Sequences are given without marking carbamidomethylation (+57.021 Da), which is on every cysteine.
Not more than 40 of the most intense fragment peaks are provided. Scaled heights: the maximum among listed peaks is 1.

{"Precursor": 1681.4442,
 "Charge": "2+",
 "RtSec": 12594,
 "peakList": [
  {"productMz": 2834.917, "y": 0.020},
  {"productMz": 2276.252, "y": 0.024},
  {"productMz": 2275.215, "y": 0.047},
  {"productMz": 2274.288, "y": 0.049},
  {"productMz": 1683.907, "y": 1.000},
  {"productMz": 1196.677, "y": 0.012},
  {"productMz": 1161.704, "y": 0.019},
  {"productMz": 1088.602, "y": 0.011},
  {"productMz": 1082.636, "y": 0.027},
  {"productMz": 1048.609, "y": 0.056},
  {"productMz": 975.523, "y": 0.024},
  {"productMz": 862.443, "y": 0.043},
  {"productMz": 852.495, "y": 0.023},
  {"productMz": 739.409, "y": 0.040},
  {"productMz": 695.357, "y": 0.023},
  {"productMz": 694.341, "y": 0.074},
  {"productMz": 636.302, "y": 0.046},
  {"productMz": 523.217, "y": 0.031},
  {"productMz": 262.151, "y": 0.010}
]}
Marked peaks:
  262.151 y2
  1082.636 y9
  1196.677 y10
  2274.288 y20
  694.341 b6
  862.443 b8
  975.523 b9
  1088.602 b10
Sequence: (pyro)-QVIQQNPALLPALLQQLGQENPQLLQQISR - weak

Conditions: This one is from Homo sapiens. The peptides result from digestion with trypsin. These are HCD spectra.